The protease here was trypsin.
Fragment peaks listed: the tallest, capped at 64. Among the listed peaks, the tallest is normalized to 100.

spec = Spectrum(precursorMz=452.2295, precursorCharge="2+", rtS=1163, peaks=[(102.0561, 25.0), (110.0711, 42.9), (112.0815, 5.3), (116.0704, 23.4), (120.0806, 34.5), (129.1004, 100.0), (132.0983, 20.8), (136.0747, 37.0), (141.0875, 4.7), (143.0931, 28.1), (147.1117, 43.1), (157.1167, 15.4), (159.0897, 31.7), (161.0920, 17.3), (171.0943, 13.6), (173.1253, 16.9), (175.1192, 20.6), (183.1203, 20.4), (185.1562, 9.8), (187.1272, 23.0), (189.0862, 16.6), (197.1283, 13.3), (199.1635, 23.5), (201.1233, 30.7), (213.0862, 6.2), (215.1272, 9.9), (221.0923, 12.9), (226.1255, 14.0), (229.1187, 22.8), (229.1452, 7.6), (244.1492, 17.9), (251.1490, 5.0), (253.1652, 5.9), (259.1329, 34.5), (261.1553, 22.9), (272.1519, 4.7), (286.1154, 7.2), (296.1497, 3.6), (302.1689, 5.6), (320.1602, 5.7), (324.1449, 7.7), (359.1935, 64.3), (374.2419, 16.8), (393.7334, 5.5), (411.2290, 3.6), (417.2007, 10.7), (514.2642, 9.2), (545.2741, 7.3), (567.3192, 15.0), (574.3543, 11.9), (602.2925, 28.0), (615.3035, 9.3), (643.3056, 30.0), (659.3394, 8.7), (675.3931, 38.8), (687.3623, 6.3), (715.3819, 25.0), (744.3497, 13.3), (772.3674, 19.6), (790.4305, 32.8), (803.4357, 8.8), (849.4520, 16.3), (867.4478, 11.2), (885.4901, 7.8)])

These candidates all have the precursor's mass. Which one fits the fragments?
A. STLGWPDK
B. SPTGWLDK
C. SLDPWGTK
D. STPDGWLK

Option A. Matches among the b and y ions: 7 for A, 1 for B, 2 for C and 3 for D.

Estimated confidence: 98%
Annotation:
129.10	y1-H2O
147.11	y1
159.09	immonium W
161.09	a2
189.09	b2
302.17	b3
359.19	b4
545.27	b5
602.29	y5
715.38	y6